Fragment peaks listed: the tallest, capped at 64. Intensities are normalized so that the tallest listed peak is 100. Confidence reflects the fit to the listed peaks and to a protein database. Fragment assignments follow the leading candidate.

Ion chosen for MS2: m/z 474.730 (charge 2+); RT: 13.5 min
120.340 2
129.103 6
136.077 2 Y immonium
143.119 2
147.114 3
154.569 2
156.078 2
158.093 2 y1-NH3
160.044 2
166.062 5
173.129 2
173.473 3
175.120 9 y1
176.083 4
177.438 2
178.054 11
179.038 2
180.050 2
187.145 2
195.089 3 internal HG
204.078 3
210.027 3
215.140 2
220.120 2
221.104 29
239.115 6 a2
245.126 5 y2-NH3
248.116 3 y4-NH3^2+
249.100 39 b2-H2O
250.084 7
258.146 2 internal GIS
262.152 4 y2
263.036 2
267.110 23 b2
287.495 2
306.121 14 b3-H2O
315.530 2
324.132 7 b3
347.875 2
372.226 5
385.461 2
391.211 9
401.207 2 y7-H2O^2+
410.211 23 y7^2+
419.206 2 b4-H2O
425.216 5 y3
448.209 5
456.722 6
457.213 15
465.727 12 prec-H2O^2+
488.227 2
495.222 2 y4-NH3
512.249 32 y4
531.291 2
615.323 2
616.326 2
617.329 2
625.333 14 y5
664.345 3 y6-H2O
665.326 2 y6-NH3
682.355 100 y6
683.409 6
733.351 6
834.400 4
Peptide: EHGISYSR (0.99)
Explained intensity: 65% | Backbone bonds with an ion: 7 of 7 | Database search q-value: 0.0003 | Species: Kuenenia stuttgartiensis | Order taken from the database: none

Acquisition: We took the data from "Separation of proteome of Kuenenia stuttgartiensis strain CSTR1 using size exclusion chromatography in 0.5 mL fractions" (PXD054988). The specimen is from Candidatus Kuenenia stuttgartensis. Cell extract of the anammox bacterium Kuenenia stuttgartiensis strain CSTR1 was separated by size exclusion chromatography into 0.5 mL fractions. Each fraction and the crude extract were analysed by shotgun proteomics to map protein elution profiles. Recorded for this sample: run type: fraction series; strain: CSTR1; material: cell extract; extract: size exclusion fraction F3 (0.5 mL); fraction: F3. The protein sample was treated with trypsin for digestion. MS instrument: Orbitrap Fusion | fragmentation: HCD.